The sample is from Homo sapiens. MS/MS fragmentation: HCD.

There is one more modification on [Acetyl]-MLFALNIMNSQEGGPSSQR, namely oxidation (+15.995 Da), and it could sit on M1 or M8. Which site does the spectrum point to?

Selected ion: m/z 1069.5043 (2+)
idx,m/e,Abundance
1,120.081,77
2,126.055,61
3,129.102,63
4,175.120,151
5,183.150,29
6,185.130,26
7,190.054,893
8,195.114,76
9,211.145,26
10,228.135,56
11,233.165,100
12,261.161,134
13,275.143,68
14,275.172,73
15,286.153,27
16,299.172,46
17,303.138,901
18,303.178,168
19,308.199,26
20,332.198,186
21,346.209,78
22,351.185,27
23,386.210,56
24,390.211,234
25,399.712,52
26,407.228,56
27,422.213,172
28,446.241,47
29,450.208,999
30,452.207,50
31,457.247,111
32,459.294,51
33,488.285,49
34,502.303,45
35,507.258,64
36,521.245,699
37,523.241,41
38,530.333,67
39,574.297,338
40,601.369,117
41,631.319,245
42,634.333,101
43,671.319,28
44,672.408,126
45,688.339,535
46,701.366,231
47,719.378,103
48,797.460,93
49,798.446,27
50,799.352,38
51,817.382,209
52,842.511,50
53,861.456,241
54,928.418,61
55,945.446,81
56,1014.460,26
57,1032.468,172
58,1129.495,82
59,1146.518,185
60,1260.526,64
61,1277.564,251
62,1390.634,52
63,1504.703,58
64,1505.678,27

ion(s): b1 at 190.054, b2 at 303.138 and b3 at 450.208 | fits: M1 | does not fit: M8. Result: site M1, [Acetyl]-M[Oxidation]LFALNIMNSQEGGPSSQR.

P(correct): 0.99
Assigned peaks:
m/z 120.081: Imm-F
m/z 175.120: y1
m/z 185.130: internal AL
m/z 190.054: b1
m/z 228.135: internal LN
m/z 233.165: internal LF-28
m/z 261.161: internal LF
m/z 275.143: a2
m/z 286.153: y2-17
m/z 299.172: internal ALN
m/z 303.138: b2
m/z 303.178: y2
m/z 332.198: internal LFA
m/z 386.210: b3-64
m/z 390.211: y3
m/z 422.213: a3
m/z 446.241: internal FALN
m/z 450.208: b3
m/z 457.247: b4-64
m/z 521.245: b4
m/z 574.297: y5
m/z 631.319: y6
m/z 634.333: b5
m/z 671.319: y7-17
m/z 688.339: y7
m/z 797.460: b7-64
m/z 817.382: y8
m/z 861.456: b7
m/z 928.418: y9-17
m/z 945.446: y9
m/z 1014.460: y10-18
m/z 1032.468: y10
m/z 1129.495: y11-17
m/z 1146.518: y11
m/z 1260.526: y12-17
m/z 1277.564: y12
m/z 1390.634: y13